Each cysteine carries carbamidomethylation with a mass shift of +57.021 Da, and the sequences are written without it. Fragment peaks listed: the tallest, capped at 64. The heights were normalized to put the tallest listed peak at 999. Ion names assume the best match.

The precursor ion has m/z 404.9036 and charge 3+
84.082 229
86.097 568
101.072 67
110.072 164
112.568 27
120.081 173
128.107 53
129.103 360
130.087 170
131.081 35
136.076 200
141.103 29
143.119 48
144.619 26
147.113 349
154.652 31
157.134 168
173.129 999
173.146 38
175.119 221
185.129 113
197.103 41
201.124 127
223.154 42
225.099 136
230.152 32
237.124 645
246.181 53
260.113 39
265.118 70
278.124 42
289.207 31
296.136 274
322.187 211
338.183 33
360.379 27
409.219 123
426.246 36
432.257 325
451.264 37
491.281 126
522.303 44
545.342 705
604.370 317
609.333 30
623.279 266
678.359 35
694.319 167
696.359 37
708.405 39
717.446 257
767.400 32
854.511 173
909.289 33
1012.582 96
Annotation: 84.082 -> immonium K-NH3, 86.097 -> immonium L/I, 110.072 -> immonium H, 129.103 -> y1-H2O, 130.087 -> y1-NH3, 147.113 -> y1, 173.129 -> a2, 201.124 -> b2, 246.181 -> y2, 278.124 -> int. ASH-H2O, 296.136 -> int. ASH, 338.183 -> int. SHI, 409.219 -> int. ASHI, 451.264 -> int. SHII, 491.281 -> y5, 604.370 -> y6, 609.333 -> b6, 717.446 -> y7, 854.511 -> y8, 1012.582 -> y10
First choice: TVASHIISASVK (0.99)
Modified residues: none
Chemical formula: C53H93N15O17
Calculated mass: 1211.6874 Da
Precursor mass error: +1.3 ppm
Matched intensity: 52%
Cleavages seen: 7 of 11
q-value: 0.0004

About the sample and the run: Derived from Verticillium dahliae JR2. Sample details: strain: JR2; material: mycelium; medium: potato dextrose medium; time: 72 h growth; extract: GFP-Trap affinity pull-down. The proteins had been digested by trypsin. Instrument = Q Exactive HF. Where isotope peaks gave a fragment's charge, it was converted to its singly charged m/z.